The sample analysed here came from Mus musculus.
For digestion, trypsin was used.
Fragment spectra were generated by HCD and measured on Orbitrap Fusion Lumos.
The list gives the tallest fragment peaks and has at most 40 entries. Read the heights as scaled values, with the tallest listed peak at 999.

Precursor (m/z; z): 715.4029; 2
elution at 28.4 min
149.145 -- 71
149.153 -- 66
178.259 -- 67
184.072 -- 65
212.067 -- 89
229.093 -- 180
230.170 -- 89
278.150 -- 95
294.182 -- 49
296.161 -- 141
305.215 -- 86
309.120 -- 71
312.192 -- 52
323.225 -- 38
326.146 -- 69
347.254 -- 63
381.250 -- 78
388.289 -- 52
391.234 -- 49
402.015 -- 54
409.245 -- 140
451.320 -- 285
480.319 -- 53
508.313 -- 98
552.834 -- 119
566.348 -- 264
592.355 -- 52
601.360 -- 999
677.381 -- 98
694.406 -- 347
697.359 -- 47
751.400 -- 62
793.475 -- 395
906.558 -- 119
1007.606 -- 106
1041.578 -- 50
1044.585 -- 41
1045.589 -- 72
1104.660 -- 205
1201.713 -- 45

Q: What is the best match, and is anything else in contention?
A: NNPPTIVQDK[+304.2071] (confidence 99%)

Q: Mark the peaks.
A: 451.320 [y1+], 566.348 [y2+], 694.406 [y3+], 793.475 [y4+], 906.558 [y5+], 1007.606 [y6+], 1104.660 [y7+], 552.834 [y7++], 1201.713 [y8+], 601.360 [y8++], 229.093 [b2+], 326.146 [b3+], 677.381 [y3-NH3+], 592.355 [y8-H2O++], 212.067 [b2-NH3+], 309.120 [b3-NH3+], 278.150 [PPT-H2O internal], 294.182 [PTI-H2O internal], 296.161 [PPT internal], 312.192 [PTI internal], 409.245 [PPTI internal], 508.313 [PPTIV internal], 305.215 [tag ion]

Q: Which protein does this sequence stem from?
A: TOM1-like protein 2 (Tom1l2, Q5SRX1), residues 107 to 116.

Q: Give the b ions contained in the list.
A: b2 and b3.

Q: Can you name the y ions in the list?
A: y1, y2, y3, y4, y5, y6, y7 and y8.